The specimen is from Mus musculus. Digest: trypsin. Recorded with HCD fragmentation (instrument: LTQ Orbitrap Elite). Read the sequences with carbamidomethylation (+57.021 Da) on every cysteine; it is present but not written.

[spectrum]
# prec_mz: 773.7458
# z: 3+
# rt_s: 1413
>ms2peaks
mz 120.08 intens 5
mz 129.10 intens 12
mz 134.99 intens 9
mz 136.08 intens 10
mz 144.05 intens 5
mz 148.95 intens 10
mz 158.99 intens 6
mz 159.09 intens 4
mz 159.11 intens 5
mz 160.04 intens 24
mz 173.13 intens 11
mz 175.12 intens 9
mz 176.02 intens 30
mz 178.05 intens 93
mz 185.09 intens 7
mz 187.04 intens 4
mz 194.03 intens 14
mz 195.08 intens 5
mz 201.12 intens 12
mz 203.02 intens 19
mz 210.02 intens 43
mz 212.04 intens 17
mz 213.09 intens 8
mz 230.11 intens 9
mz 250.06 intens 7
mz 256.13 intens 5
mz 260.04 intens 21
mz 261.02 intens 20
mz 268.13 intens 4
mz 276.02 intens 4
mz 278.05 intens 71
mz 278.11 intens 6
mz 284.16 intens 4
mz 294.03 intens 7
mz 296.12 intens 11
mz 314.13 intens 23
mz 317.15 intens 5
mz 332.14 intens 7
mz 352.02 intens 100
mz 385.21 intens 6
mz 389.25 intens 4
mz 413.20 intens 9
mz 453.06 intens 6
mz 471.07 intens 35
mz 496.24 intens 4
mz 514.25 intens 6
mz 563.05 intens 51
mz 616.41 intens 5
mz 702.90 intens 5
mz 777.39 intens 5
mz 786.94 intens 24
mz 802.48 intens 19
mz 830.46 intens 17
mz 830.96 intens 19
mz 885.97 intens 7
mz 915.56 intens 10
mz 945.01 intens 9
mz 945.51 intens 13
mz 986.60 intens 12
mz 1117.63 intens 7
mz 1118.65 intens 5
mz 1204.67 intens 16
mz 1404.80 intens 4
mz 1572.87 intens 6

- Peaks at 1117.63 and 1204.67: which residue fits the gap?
  With a residue mass of 87.03, serine (S) matches the gap of 87.04.

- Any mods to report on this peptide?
  No.

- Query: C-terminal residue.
  Arginine, written R.

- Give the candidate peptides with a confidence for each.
  ETTVTQSPASLSMAIGEKVTIR, 99%

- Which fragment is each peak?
  175.12 y1; 213.09 b2-H2O; 256.13 int SPA; 314.13 b3-H2O; 317.15 int TQS; 332.14 b3; 389.25 y3; 413.20 b4-H2O; 514.25 b5-H2O; 616.41 y5; 702.90 y13 2+; 786.94 y15 2+; 802.48 y7; 830.46 y16 2+; 830.96 y16 2+ iso1; 885.97 y17-NH3 2+; 915.56 y8; 945.01 y18 2+; 945.51 y18 2+ iso1; 986.60 y9; 1117.63 y10; 1204.67 y11; 1404.80 y13; 1572.87 y15

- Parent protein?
  Immunoglobulin kappa variable 17-121 (Igkv17-121, A0A0G2JFA8), residues 23 to 44.

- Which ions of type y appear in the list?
  y1, y3, y5, y7, y8, y9, y10, y11, y13, y15, y16 and y18.

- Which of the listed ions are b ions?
  b3.